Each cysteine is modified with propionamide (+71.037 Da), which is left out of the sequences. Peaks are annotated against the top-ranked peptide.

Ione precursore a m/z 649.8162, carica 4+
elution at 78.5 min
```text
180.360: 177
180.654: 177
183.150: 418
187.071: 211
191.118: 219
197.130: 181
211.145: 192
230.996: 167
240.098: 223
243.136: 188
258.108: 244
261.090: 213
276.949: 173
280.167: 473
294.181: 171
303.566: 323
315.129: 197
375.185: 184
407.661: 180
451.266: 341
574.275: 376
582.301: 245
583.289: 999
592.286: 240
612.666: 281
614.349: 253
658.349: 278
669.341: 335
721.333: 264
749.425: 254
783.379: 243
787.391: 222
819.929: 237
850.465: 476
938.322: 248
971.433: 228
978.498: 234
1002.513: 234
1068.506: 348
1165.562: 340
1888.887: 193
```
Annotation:
ion	m/z
y3	451.266
y4	582.301
y5	669.341
y6	783.379
y9	1068.506
y10	1165.562
y10^2+	583.289
b5	592.286
b6	721.333
b5-H2O	574.275
a2	191.118
int(VPP)	294.181
int(GEQ)	315.129
Candidates: {"FAMELEGEQPLSVPPSTNSMLYR": "strong"}
Modified residues: none
Monoisotopic mass: 2595.2349 Da
Precursor error: +0.3 ppm
Bond coverage: 8 of 22
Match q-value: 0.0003
From protein: Delta-1-pyrroline-5-carboxylate dehydrogenase, mitochondrial (ALDH4A1, A7YWE4)
Residues: 176-198
Neutral mass: 2595.236 Da

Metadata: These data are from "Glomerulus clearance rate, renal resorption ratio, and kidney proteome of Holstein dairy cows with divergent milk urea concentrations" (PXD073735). Species sampled: Bos taurus. Conditions of this sample: strain: German Holstein; material: kidney cortex and medulla; medium: total mixed ration, 15% crude protein. The protease here was trypsin. Acquisition was done on Q Exactive HF.